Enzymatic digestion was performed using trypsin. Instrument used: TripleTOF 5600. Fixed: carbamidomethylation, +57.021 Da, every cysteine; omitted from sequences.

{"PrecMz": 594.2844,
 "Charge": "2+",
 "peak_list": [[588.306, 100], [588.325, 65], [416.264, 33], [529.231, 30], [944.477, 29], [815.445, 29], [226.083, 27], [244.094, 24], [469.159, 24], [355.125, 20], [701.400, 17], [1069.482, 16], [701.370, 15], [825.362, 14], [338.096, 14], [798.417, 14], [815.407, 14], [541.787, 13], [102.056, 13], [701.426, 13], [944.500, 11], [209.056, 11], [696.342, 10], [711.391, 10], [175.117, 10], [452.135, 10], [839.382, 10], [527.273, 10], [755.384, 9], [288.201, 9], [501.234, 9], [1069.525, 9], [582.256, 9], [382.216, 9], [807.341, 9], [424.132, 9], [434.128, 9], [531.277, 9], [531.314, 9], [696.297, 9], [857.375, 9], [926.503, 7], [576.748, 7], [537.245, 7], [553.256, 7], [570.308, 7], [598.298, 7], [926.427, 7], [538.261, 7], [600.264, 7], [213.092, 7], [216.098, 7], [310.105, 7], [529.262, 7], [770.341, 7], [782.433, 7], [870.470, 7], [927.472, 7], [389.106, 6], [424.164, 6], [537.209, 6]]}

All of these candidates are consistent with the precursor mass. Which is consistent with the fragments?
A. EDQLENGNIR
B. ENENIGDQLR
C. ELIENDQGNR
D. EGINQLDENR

Answer: B (ENENIGDQLR).

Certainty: firm, 99%
Fragment assignments: 102.06 (a1), 175.12 (y1), 216.10 (a2), 226.08 (b2-H2O), 244.09 (b2), 288.20 (y2), 355.13 (b3-H2O), 416.26 (y3), 469.16 (b4-H2O), 570.31 (y5-H2O), 582.26 (b5-H2O), 588.31 (y5), 600.26 (b5), 701.40 (y6), 798.42 (y7-NH3), 815.45 (y7), 944.48 (y8)